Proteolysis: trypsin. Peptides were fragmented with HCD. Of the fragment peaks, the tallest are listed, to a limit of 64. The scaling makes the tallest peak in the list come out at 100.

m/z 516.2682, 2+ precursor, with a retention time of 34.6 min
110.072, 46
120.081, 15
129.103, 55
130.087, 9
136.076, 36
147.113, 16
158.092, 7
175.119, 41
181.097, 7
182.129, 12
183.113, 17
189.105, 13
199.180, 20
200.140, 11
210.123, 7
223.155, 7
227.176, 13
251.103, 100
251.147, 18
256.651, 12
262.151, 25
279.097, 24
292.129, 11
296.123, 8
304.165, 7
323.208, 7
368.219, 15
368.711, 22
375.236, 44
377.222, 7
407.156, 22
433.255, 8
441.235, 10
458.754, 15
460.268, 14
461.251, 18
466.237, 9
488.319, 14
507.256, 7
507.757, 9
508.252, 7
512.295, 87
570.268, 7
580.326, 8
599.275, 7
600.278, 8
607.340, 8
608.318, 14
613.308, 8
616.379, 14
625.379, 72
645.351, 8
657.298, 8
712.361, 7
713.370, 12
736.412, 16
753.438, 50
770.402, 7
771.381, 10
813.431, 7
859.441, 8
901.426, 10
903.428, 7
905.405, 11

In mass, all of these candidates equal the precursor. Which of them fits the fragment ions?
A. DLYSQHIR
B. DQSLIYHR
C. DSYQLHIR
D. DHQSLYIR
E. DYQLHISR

DYQLHISR, labeled E.

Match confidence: confident, 99%
Labelled peaks:
175.119 → y1
262.151 → y2
375.236 → y3
512.295 → y4
256.651 → y4(2+)
625.379 → y5
753.438 → y6
377.222 → y6(2+)
458.754 → y7(2+)
279.097 → b2
407.156 → b3
657.298 → b5
158.092 → y1-NH3
736.412 → y6-NH3
368.219 → y6-H2O(2+)
368.711 → y6-NH3(2+)
251.103 → a2
507.757 → precursor-NH3(2+)
292.129 → int. YQ
110.072 → H immonium
136.076 → Y immonium